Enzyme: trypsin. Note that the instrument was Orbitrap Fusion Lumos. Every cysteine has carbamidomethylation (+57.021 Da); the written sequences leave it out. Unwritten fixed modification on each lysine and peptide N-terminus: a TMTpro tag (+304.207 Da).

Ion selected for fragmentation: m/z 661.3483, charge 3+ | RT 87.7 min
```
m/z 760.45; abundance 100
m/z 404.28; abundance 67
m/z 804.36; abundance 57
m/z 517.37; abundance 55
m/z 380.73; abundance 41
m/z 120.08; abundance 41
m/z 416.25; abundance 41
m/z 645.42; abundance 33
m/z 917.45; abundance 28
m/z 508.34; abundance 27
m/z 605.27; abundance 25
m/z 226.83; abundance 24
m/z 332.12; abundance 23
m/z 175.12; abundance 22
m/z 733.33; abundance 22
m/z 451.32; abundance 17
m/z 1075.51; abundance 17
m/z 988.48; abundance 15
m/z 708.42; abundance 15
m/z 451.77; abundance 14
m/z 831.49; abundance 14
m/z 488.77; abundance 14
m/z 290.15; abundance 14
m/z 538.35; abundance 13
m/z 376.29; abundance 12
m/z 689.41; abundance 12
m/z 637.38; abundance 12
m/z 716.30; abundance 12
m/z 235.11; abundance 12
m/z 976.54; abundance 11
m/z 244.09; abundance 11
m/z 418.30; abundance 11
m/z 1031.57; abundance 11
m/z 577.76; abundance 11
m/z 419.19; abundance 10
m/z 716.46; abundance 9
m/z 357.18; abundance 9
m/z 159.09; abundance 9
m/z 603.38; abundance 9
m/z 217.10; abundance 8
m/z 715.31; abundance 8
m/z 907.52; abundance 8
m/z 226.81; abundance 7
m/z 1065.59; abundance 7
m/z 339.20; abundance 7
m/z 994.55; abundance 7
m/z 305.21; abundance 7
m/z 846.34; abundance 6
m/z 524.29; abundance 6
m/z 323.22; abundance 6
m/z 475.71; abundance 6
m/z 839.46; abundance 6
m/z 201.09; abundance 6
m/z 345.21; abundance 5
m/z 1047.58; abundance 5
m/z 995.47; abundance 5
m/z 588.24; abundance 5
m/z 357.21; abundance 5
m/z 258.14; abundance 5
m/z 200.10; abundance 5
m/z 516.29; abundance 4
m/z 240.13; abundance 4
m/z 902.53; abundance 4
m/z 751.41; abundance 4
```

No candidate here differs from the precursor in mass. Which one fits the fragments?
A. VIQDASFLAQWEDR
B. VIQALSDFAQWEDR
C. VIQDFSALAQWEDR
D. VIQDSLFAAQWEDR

The answer is C, VIQDFSALAQWEDR.

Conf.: firm
Interpreted peaks: {"b4": 760.45, "b1": 404.28, "y6": 804.36, "b2": 517.37, "Imm-F": 120.08, "b3": 645.42, "y7": 917.45, "y4": 605.27, "y1": 175.12, "y5": 733.33, "y9": 1075.51, "y8": 988.48, "y2": 290.15, "a1": 376.29, "y5-NH3": 716.30, "internal FS": 235.11, "b6-H2O": 976.54, "internal QD": 244.09, "y3": 419.19, "internal IQD": 357.18, "Imm-W": 159.09, "internal FS-H2O": 217.10, "y5-H2O": 715.31, "b5": 907.52, "b7": 1065.59, "b6": 994.55, "tag ion": 305.21, "b7-H2O": 1047.58, "y4-NH3": 588.24, "internal AQ": 200.10}